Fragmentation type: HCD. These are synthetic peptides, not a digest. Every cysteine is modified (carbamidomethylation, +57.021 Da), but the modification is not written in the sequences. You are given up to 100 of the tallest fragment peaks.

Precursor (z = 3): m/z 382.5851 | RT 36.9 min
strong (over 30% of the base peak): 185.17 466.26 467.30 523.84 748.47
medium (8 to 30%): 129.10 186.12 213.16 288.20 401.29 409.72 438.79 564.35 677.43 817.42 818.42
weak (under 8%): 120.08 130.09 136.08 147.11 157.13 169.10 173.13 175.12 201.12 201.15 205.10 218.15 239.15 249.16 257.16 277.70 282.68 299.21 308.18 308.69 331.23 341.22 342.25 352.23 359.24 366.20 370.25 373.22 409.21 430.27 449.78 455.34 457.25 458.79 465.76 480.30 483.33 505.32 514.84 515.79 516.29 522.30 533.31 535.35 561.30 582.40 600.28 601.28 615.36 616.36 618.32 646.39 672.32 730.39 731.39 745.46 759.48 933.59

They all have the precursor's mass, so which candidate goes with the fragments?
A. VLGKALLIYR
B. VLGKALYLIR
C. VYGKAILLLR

B, VLGKALYLIR. A count of matched b and y ions gives 11 for A, 15 for B and 6 for C.

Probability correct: 99%
Fragment matches:
mz,ion
136.08,Imm-Y
175.12,y1
185.17,a2
186.12,internal GK
201.15,y3^2
213.16,b2
257.16,internal GKA
282.68,y4^2
288.20,y2
299.21,internal LGK
370.25,internal LGKA
401.29,y3
430.27,y7-NH3^2
438.79,y7^2
458.79,y8-NH3^2
467.30,y8^2
523.84,y9^2
564.35,y4
582.40,b6
677.43,y5
745.46,b7
748.47,y6
933.59,y8